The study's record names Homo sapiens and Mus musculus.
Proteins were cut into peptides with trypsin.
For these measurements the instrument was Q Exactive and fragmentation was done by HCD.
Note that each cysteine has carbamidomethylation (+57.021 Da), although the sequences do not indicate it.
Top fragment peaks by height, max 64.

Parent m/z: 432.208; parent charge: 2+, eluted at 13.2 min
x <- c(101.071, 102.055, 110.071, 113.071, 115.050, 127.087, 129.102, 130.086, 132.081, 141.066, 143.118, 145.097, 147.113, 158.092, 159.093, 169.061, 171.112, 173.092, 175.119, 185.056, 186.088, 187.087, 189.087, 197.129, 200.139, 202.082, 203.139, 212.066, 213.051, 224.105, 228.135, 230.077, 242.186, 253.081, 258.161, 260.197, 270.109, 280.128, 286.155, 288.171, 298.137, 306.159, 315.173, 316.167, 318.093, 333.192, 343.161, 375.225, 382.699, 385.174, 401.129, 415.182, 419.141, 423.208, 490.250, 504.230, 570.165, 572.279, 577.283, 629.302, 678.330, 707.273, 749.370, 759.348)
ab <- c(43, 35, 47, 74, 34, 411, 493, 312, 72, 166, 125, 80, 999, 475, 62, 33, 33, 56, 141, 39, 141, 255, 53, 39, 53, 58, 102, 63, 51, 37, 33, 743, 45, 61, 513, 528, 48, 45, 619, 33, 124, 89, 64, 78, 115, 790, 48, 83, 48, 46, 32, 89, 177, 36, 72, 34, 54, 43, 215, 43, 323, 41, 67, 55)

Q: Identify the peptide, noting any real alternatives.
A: NATSDDIK (confidence 0.99)

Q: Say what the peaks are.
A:
* 129.102 = y1-H2O
* 130.086 = y1-NH3
* 147.113 = y1
* 158.092 = a2
* 169.061 = b2-NH3
* 186.088 = b2
* 242.186 = y2-H2O
* 260.197 = y2
* 270.109 = b3-NH3
* 318.093 = internal SDD
* 375.225 = y3
* 419.141 = internal TSDD
* 423.208 = precursor-H2O²⁺
* 490.250 = y4
* 577.283 = y5
* 678.330 = y6
* 749.370 = y7

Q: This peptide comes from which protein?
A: DnaJ homolog subfamily C member 5 (DNAJC5, Q9H3Z4, Homo sapiens), residues 25 to 32; number of other genes with the same peptide: 1.

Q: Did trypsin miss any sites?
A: No.

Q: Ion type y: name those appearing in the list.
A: y1, y2, y3, y4, y5, y6 and y7.